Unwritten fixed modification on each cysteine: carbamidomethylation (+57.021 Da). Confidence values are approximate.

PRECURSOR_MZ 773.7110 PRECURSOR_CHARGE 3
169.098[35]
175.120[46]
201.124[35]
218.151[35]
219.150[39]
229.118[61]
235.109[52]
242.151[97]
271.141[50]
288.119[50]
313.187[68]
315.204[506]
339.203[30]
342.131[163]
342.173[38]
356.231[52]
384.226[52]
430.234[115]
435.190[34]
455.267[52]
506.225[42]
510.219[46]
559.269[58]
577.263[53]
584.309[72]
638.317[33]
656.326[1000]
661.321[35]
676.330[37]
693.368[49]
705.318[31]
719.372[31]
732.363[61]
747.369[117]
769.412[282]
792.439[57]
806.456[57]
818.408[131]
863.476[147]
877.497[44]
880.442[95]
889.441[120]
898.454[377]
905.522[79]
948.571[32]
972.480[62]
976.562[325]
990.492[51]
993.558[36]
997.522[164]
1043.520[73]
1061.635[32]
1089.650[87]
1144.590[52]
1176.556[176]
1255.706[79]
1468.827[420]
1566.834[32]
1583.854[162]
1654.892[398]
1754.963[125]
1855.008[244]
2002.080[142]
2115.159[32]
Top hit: LDFEPDLAERDTVAADEKQ[Deamidated]R - 75%
Neutral mass: 2318.111 Da
Fragment assignments: 818.408 y7; 747.369 y6; 972.480 y17²⁺; 229.118 b2; 175.120 y1; 676.330 y5; 201.124 a2

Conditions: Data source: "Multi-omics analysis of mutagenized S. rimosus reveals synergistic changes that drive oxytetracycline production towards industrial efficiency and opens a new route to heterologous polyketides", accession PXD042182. The sample was sourced from Streptomyces rimosus subsp. rimosus. Experimental condition: material: cells. Protease: trypsin. Tandem mass spectra were obtained on Q Exactive HF. Where isotope peaks gave a fragment's charge, it was converted to its singly charged m/z.